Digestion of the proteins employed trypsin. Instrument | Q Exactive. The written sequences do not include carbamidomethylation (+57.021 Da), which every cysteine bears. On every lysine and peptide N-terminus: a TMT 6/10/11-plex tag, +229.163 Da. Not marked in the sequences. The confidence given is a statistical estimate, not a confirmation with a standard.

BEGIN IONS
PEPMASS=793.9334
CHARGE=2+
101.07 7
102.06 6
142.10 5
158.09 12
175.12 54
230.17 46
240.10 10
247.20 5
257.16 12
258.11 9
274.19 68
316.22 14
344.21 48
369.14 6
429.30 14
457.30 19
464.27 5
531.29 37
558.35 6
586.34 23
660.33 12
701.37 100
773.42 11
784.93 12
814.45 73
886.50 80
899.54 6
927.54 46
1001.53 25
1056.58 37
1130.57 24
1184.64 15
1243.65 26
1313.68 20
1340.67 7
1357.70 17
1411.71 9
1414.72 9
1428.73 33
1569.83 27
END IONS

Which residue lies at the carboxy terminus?
Arginine (R)

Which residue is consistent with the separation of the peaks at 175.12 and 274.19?
The step is 99.07; valine (V) has residue mass 99.07 and matches it.

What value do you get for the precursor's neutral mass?
1585.852 Da, which is the difference m/z − 1.00728 multiplied by 2.

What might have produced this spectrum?
* NLEDLIEQEVR (0.99)

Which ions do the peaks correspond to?
175.12,y1 +R
274.19,y2 +V
531.29,y4 +QE
660.33,y5 +E
773.42,y6 +I
886.50,y7 +L
1001.53,y8 +D
1130.57,y9 +E
1243.65,y10 +L
344.21,b1 +N
457.30,b2 +L
586.34,b3 +E
701.37,b4 +D
814.45,b5 +L
927.54,b6 +I
1056.58,b7 +E
1184.64,b8 +Q
1313.68,b9 +E
158.09,y1-NH3
257.16,y2-NH3
316.22,a1
429.30,a2
558.35,a3
899.54,a6
784.93,prec-H2O 2+
240.10,int EQ-H2O
258.11,int EQ
101.07,imm(Q)
102.06,imm(E)
230.17,tag ion

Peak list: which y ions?
y1, y2, y4, y5, y6, y7, y8, y9 and y10.